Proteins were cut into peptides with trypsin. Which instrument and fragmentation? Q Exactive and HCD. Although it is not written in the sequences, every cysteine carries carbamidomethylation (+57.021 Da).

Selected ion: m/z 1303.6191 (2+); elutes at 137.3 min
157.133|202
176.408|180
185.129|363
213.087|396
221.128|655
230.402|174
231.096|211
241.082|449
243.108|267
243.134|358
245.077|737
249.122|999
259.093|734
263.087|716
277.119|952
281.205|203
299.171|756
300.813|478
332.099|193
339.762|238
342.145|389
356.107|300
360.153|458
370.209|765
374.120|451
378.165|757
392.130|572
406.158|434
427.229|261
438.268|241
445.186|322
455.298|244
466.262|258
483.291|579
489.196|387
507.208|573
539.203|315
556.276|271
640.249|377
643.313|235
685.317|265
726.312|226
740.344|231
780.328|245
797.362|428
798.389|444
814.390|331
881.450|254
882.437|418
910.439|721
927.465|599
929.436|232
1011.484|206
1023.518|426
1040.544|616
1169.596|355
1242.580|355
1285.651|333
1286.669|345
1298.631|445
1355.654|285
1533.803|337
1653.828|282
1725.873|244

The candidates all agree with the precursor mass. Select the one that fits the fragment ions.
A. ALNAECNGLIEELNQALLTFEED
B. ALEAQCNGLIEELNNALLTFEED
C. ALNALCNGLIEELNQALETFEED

Best fit: C
b and y ions matched in the spectrum: 7 for A, 5 for B and 15 for C.

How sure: 99%
Matched peaks:
a2 157.133
b2 185.129
internal ET-H2O 213.087
internal TF-CO 221.128
internal ET 231.096
internal EE-H2O 241.082
internal NQ 243.108
internal IE 243.134
y2-H2O 245.077
internal TF 249.122
internal EE 259.093
y2 263.087
internal FE 277.119
b3 299.171
internal ETF-H2O 360.153
b4 370.209
y3-H2O 374.120
internal ETF 378.165
y3 392.130
internal FEE 406.158
internal LNQA 427.229
internal LCNG 445.186
a5 455.298
b5-NH3 466.262
b5 483.291
internal ETFE 507.208
y4 539.203
y5 640.249
b6 643.313
b7-NH3 740.344
b8-NH3 797.362
b8 814.390
b9-NH3 910.439
b9 927.465
b10-NH3 1023.518
b10 1040.544
b11 1169.596
b12 1298.631
b15 1653.828